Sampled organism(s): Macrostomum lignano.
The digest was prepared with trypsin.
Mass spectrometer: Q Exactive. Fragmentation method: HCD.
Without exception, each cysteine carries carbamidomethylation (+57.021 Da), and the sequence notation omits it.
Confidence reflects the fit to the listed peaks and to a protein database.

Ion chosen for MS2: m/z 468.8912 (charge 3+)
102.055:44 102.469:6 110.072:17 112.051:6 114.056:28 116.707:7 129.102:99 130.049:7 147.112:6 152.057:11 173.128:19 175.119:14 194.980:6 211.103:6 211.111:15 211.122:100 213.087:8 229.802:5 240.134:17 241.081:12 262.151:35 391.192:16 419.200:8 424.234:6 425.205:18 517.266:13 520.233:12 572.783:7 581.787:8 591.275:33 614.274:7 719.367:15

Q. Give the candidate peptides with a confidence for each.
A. {"[Acetyl]-AEEGEKKAEESR": "very high"}

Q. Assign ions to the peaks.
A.
y1	175.119
y2	262.151
y3	391.192
y4	520.233
y5	591.275
y6	719.367
y7^2	424.234
y9^2	517.266
y10^2	581.787
b1	114.056
y10-H2O^2	572.783
Imm-E	102.055

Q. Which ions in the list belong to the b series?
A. b1.

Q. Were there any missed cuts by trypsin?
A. 2, on the C-terminal side of K6 and K7.